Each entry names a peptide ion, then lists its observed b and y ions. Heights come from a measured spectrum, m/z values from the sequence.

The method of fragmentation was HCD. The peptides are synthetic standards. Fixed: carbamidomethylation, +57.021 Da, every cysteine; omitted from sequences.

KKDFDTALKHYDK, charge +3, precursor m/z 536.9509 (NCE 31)
mz 1047.58 height 3 assignment b9 / mz 975.53 height 3 assignment y8 / mz 919.49 height 8 assignment b8 / mz 874.48 height 3 assignment y7 / mz 806.40 height 7 assignment b7 /
mz 803.44 height 7 assignment y6 / mz 740.88 height 42 assignment y12^2 / mz 731.87 height 24 assignment b12^2 / mz 690.36 height 8 assignment y5 / mz 676.83 height 29 assignment y11^2 /
mz 674.36 height 3 assignment b11^2 / mz 634.32 height 8 assignment b5 / mz 619.31 height 6 assignment y10^2 / mz 562.26 height 19 assignment y4 / mz 488.27 height 21 assignment y8^2 /
mz 437.74 height 3 assignment y7^2 / mz 425.20 height 8 assignment y3 / mz 403.71 height 2 assignment b7^2 / mz 402.22 height 5 assignment y6^2 / mz 372.22 height 3 assignment b3 /
mz 281.63 height 6 assignment y4^2 / mz 262.14 height 8 assignment y2 / mz 257.20 height 5 assignment b2 / mz 147.11 height 23 assignment y1 / mz 129.10 height 100 assignment b2^2

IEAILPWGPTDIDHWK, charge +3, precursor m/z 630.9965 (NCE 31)
mz 1351.64 height 28 assignment y11 / mz 1254.59 height 10 assignment y10 / mz 1068.51 height 49 assignment y9 / mz 1011.49 height 24 assignment y8 / mz 914.44 height 8 assignment y7 /
mz 824.93 height 4 assignment y14^2 / mz 813.39 height 8 assignment y6 / mz 732.87 height 29 assignment y12^2 / mz 698.36 height 10 assignment y5 / mz 676.33 height 100 assignment y11^2 /
mz 637.39 height 2 assignment b6 / mz 627.80 height 10 assignment y10^2 / mz 585.28 height 6 assignment y4 / mz 540.34 height 7 assignment b5 / mz 534.76 height 11 assignment y9^2 /
mz 506.25 height 16 assignment y8^2 / mz 470.25 height 15 assignment y3 / mz 427.26 height 22 assignment b4 / mz 333.19 height 13 assignment y2 / mz 314.17 height 56 assignment b3 /
mz 243.13 height 53 assignment b2 / mz 147.11 height 5 assignment y1

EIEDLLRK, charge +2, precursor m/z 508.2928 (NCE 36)
mz 886.54 height 4 assignment y7 / mz 869.47 height 3 assignment b7 / mz 773.45 height 100 assignment y6 / mz 644.41 height 57 assignment y5 / mz 529.38 height 46 assignment y4 /
mz 443.77 height 4 assignment y7^2 / mz 416.30 height 23 assignment y3 / mz 387.23 height 4 assignment y6^2 / mz 303.21 height 15 assignment y2 / mz 265.19 height 8 assignment y4^2 /
mz 243.13 height 15 assignment b2 / mz 147.11 height 25 assignment y1

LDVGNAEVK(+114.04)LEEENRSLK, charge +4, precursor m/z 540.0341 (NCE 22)
mz 915.47 height 19 assignment y15^2 / mz 886.96 height 4 assignment y14^2 / mz 829.94 height 7 assignment y13^2 / mz 794.42 height 8 assignment y12^2 / mz 729.90 height 11 assignment y11^2 /
mz 699.33 height 3 assignment b7 / mz 682.02 height 54 assignment y17^3 / mz 680.36 height 12 assignment y10^2 / mz 671.01 height 1 assignment b17^3 / mz 643.67 height 100 assignment y16^3 /
mz 633.31 height 2 assignment b16^3 / mz 610.65 height 36 assignment y15^3 / mz 591.64 height 6 assignment y14^3 / mz 570.29 height 3 assignment b6 / mz 559.30 height 8 assignment y9^2 /
mz 553.63 height 3 assignment y13^3 / mz 529.95 height 1 assignment y12^3 / mz 502.75 height 2 assignment y8^2 / mz 499.25 height 2 assignment b5 / mz 486.94 height 4 assignment y11^3 /
mz 453.91 height 2 assignment y10^3 / mz 438.23 height 2 assignment y7^2 / mz 328.19 height 3 assignment b3 / mz 309.19 height 1 assignment y5^2 / mz 229.12 height 26 assignment b2

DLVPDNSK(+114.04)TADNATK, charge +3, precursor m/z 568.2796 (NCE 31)
mz 1278.59 height 2 assignment y11 / mz 1163.57 height 3 assignment y10 / mz 1049.52 height 4 assignment y9 / mz 962.49 height 4 assignment y8 / mz 737.86 height 19 assignment y13^2 /
mz 720.35 height 15 assignment y7 / mz 688.33 height 100 assignment y12^2 / mz 639.80 height 4 assignment y11^2 / mz 619.30 height 6 assignment y6 / mz 582.29 height 4 assignment y10^2 /
mz 548.27 height 4 assignment y5 / mz 525.26 height 3 assignment y9^2 / mz 481.75 height 1 assignment y8^2 / mz 433.24 height 7 assignment y4 / mz 328.19 height 5 assignment b3 /
mz 319.20 height 2 assignment y3 / mz 248.16 height 6 assignment y2 / mz 229.12 height 48 assignment b2 / mz 147.11 height 3 assignment y1

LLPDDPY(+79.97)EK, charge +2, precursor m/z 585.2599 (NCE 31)
mz 943.34 height 37 assignment y7 / mz 846.29 height 17 assignment y6 / mz 731.26 height 16 assignment y5 / mz 616.24 height 48 assignment y4 / mz 528.72 height 2 assignment y8^2 /
mz 519.19 height 2 assignment y3 / mz 472.18 height 100 assignment y7^2 / mz 227.18 height 9 assignment b2 / mz 147.11 height 2 assignment y1

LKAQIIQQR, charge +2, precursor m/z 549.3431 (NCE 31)
mz 984.59 height 1 assignment y8 / mz 856.50 height 100 assignment y7 / mz 785.46 height 27 assignment y6 / mz 667.45 height 1 assignment b6 / mz 657.40 height 21 assignment y5 /
mz 554.37 height 4 assignment b5 / mz 544.32 height 25 assignment y4 / mz 492.80 height 45 assignment y8^2 / mz 441.28 height 4 assignment b4 / mz 431.24 height 11 assignment y3 /
mz 313.22 height 7 assignment b3 / mz 303.18 height 4 assignment y2 / mz 242.19 height 27 assignment b2 / mz 175.12 height 6 assignment y1

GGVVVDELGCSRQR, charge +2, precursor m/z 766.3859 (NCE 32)
mz 659.83 height 8 assignment y11^2 / mz 503.25 height 100 assignment y8^2 / mz 438.73 height 23 assignment y7^2 / mz 313.19 height 31 assignment b4 / mz 214.12 height 38 assignment b3 /
mz 175.12 height 15 assignment y1

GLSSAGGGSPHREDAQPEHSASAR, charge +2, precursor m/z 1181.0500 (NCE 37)
mz 1733.78 height 15 assignment b18 / mz 1507.69 height 21 assignment b16 / mz 1379.63 height 7 assignment b15 / mz 1308.59 height 73 assignment b14 / mz 1297.58 height 15 assignment y12 /
mz 1193.57 height 6 assignment b13 / mz 1168.53 height 12 assignment y11 / mz 1064.52 height 5 assignment b12 / mz 1053.51 height 100 assignment y10 / mz 1008.97 height 5 assignment y20^2 /
mz 982.47 height 12 assignment y9 / mz 979.44 height 7 assignment b20^2 / mz 973.45 height 5 assignment y19^2 / mz 935.92 height 5 assignment b19^2 / mz 916.43 height 4 assignment y17^2 /
mz 908.42 height 10 assignment b11 / mz 854.41 height 43 assignment y8 / mz 844.40 height 15 assignment y15^2 / mz 628.32 height 60 assignment y6 / mz 491.26 height 17 assignment y5 /
mz 404.23 height 13 assignment y4 / mz 333.19 height 7 assignment y3 / mz 246.16 height 6 assignment y2 / mz 175.12 height 40 assignment y1

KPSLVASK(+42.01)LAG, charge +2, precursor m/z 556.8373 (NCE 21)
mz 966.60 height 55 assignment b9 / mz 853.51 height 36 assignment b8 / mz 687.40 height 2 assignment y7 / mz 683.41 height 4 assignment b7 / mz 596.38 height 11 assignment b6 /
mz 588.34 height 5 assignment y6 / mz 525.34 height 15 assignment b5 / mz 519.32 height 100 assignment b10^2 / mz 517.30 height 4 assignment y5 / mz 483.80 height 96 assignment b9^2 /
mz 430.27 height 3 assignment y4 / mz 427.26 height 20 assignment b8^2 / mz 426.27 height 6 assignment b4 / mz 260.16 height 14 assignment y3 / mz 226.15 height 1 assignment b2 /
mz 147.08 height 35 assignment y2

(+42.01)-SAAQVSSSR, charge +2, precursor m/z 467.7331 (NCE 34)
mz 805.42 height 3 assignment y8 / mz 734.38 height 22 assignment y7 / mz 663.34 height 69 assignment y6 / mz 535.28 height 97 assignment y5 / mz 499.25 height 2 assignment b5 /
mz 436.22 height 100 assignment y4 / mz 400.18 height 7 assignment b4 / mz 349.18 height 18 assignment y3 / mz 272.12 height 46 assignment b3 / mz 262.15 height 7 assignment y2 /
mz 218.61 height 2 assignment y4^2 / mz 201.09 height 38 assignment b2 / mz 175.12 height 23 assignment y1

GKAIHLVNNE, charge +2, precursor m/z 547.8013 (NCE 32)
mz 947.54 height 27 assignment b9 / mz 909.48 height 22 assignment y8 / mz 833.50 height 46 assignment b8 / mz 725.36 height 23 assignment y6 / mz 719.46 height 79 assignment b7 /
mz 620.39 height 64 assignment b6 / mz 507.30 height 100 assignment b5 / mz 474.27 height 26 assignment b9^2 / mz 417.25 height 32 assignment b8^2 / mz 376.15 height 18 assignment y3 /
mz 370.24 height 23 assignment b4 / mz 310.70 height 13 assignment b6^2 / mz 262.10 height 47 assignment y2 / mz 186.12 height 55 assignment b2 / mz 148.06 height 51 assignment y1

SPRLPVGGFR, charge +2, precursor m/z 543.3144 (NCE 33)
mz 911.51 height 19 assignment b9 / mz 764.44 height 28 assignment b8 / mz 745.44 height 44 assignment y7 / mz 707.42 height 12 assignment b7 / mz 650.40 height 16 assignment b6 /
mz 632.35 height 100 assignment y6 / mz 535.30 height 36 assignment y5 / mz 499.80 height 14 assignment y9^2 / mz 454.28 height 11 assignment b4 / mz 451.27 height 28 assignment y8^2 /
mz 436.23 height 8 assignment y4 / mz 341.19 height 19 assignment b3 / mz 185.09 height 9 assignment b2 / mz 175.12 height 58 assignment y1

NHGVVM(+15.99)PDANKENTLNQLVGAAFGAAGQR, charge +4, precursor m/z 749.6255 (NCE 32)
mz 1145.57 height 2 assignment b22^2 / mz 1117.61 height 5 assignment y12 / mz 1074.53 height 4 assignment b20^2 / mz 1051.46 height 4 assignment b10 / mz 1046.02 height 2 assignment b19^2 /
mz 1004.53 height 39 assignment y11 / mz 996.48 height 12 assignment b18^2 / mz 939.94 height 34 assignment b17^2 / mz 937.42 height 4 assignment b9 / mz 905.46 height 100 assignment y10 /
mz 875.91 height 13 assignment b16^2 / mz 866.38 height 4 assignment b8 / mz 848.44 height 16 assignment y9 / mz 818.89 height 22 assignment b15^2 / mz 777.40 height 34 assignment y8 /
mz 762.35 height 19 assignment b14^2 / mz 740.37 height 2 assignment b21^3 / mz 716.69 height 2 assignment b20^3 / mz 711.83 height 8 assignment b13^2 / mz 706.36 height 60 assignment y7 /
mz 697.68 height 2 assignment b19^3 / mz 664.66 height 11 assignment b18^3 / mz 654.80 height 3 assignment b12^2 / mz 654.30 height 40 assignment b6 / mz 626.96 height 39 assignment b17^3 /
mz 584.28 height 10 assignment b16^3 / mz 559.29 height 71 assignment y6 / mz 546.26 height 3 assignment b15^3 / mz 526.23 height 2 assignment b10^2 / mz 508.57 height 4 assignment b14^3 /
mz 507.27 height 26 assignment b5 / mz 502.77 height 2 assignment y11^2 / mz 502.27 height 15 assignment y5 / mz 469.21 height 4 assignment b9^2 / mz 433.69 height 5 assignment b8^2 /
mz 431.24 height 15 assignment y4 / mz 408.20 height 14 assignment b4 / mz 360.20 height 16 assignment y3 / mz 353.69 height 5 assignment y7^2 / mz 327.66 height 12 assignment b6^2 /
mz 309.13 height 5 assignment b3 / mz 303.18 height 2 assignment y2 / mz 252.11 height 19 assignment b2 / mz 175.12 height 7 assignment y1